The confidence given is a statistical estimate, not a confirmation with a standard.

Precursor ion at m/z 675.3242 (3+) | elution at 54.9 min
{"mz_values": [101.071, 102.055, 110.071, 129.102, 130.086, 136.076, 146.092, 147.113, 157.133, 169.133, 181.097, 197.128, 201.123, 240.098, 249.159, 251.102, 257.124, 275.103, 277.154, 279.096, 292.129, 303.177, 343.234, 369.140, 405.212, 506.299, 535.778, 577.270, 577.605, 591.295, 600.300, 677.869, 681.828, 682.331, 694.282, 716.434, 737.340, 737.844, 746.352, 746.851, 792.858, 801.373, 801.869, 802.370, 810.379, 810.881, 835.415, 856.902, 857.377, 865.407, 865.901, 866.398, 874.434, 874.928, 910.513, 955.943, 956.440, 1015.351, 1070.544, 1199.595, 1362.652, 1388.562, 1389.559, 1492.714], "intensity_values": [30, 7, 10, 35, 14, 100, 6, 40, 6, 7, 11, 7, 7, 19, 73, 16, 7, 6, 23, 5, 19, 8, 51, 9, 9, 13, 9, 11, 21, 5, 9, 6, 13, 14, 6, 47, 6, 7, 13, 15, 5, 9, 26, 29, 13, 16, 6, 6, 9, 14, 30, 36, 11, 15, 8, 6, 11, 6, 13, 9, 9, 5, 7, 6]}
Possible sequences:
#1 IYQQEYEC(+57.02)GHPLYPVK | 0.99
PTMs: carbamidomethylation on C8; Formula: C93H134N22O27S; Calculated mass: 2022.9509 Da; Intensity explained: 81%; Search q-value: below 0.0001; From protein: DNA gyrase subunit B (gyrB, A0A139KTQ8); Observed mass: 2022.951 Da; Order not fixed by the main ion series: G9-H10, P11-L12, P14-V15
Peak identities:
| m/z | ion |
|---|---|
| 101.071 | immonium Q |
| 102.055 | immonium E |
| 110.071 | immonium H |
| 129.102 | y1-H2O |
| 130.086 | y1-NH3 |
| 136.076 | immonium Y |
| 147.113 | y1 |
| 169.133 | int PV-CO |
| 197.128 | int PV |
| 249.159 | a2 |
| 257.124 | int QQ |
| 277.154 | b2 |
| 292.129 | int YQ |
| 343.234 | y3 |
| 405.212 | b3 |
| 506.299 | y4 |
| 535.778 | y9 2+ |
| 591.295 | y10-H2O 2+ |
| 600.300 | y10 2+ |
| 681.828 | y11 2+ |
| 682.331 | y11 2+ M+1 |
| 716.434 | y6 |
| 737.340 | y12-H2O 2+ |
| 737.844 | y12-NH3 2+ |
| 746.352 | y12 2+ |
| 746.851 | y12 2+ M+1 |
| 801.373 | y13-H2O 2+ |
| 801.869 | y13-NH3 2+ |
| 802.370 | y13-NH3 2+ M+1 |
| 810.379 | y13 2+ |
| 810.881 | y13 2+ M+1 |
| 865.407 | y14-H2O 2+ |
| 865.901 | y14-NH3 2+ |
| 866.398 | y14-NH3 2+ M+1 |
| 910.513 | y8 |
| 955.943 | y15 2+ |
| 956.440 | y15 2+ M+1 |
| 1070.544 | y9 |
| 1199.595 | y10 |
| 1362.652 | y11 |
| 1388.562 | b11-NH3 |
| 1389.559 | b11-NH3 M+1 |

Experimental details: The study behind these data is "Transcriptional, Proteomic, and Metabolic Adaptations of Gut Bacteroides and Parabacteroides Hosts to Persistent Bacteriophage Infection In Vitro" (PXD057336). Proteolysis: trypsin. Spectra from Orbitrap Exploris 480, fragmentation method HCD.